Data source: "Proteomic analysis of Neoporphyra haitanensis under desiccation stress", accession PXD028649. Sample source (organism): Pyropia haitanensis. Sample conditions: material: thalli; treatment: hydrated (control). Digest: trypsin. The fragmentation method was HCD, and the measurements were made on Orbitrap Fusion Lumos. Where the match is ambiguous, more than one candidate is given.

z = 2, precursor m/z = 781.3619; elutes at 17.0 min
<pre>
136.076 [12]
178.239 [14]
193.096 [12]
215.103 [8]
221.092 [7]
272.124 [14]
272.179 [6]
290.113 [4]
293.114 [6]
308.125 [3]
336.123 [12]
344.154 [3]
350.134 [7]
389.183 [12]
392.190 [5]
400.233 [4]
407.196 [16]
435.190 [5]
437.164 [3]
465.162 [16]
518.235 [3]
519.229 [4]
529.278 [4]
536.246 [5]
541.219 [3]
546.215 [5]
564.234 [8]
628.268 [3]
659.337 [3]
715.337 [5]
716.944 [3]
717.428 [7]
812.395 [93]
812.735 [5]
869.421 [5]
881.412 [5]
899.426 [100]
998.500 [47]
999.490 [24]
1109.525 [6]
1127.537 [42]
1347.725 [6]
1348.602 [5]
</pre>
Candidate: VDGYEVSPGEEQPR - 0.99
Modified residues: none
Chemical formula: C66H100N18O26
Precursor mass error: +2.3 ppm
Share of listed intensity explained: 77%
Fragment ions: 899.426 y8, 812.395 y7, 998.500 y9, 1127.537 y10, 465.162 internal DGYE, 407.196 a4, 272.124 b3, 336.123 internal DGY, 136.076 immonium Y, 193.096 internal GY-CO, 215.103 b2, 564.234 b5, 350.134 internal GYE, 221.092 internal GY, 1109.525 y10-H2O, 293.114 internal YE, 715.337 y6, 435.190 b4, 881.412 y8-H2O, 546.215 b5-H2O, 400.233 y3, 529.278 y4